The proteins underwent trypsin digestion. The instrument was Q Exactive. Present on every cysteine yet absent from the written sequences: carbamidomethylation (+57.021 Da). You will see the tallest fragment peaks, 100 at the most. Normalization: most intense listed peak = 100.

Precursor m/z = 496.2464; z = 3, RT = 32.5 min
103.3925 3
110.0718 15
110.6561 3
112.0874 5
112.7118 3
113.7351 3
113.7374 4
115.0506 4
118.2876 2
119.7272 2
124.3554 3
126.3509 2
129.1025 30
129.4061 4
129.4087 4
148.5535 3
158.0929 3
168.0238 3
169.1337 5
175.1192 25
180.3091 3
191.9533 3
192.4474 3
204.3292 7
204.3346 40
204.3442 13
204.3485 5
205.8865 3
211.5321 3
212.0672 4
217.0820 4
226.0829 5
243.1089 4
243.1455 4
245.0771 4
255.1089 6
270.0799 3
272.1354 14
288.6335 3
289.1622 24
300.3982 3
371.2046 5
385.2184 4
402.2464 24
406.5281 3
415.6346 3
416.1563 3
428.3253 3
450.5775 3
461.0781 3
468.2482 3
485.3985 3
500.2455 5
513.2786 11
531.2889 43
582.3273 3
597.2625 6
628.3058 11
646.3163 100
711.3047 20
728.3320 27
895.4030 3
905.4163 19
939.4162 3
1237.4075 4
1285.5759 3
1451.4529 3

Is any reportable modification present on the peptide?
No, none.

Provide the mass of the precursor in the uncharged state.
That works out to 1485.717 Da: (m/z − 1.00728) × 3.

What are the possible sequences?
KNQENNLDEINR
Confidence: 0.99
Close rivals: nothing close

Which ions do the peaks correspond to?
175.1192: y1 | 289.1622: y2 | 402.2464: y3 | 531.2889: y4 | 646.3163: y5 | 243.1455: b2 | 371.2046: b3 | 500.2455: b4 | 728.3320: b6 | 158.0929: y1-NH3 | 272.1354: y2-NH3 | 385.2184: y3-NH3 | 513.2786: y4-H2O | 628.3058: y5-H2O | 597.2625: b5-NH3 | 711.3047: b6-NH3 | 939.4162: b8-NH3 | 217.0820: internal DE-CO | 243.1089: internal NQ | 245.0771: internal DE | 112.0874: R-NH3 immonium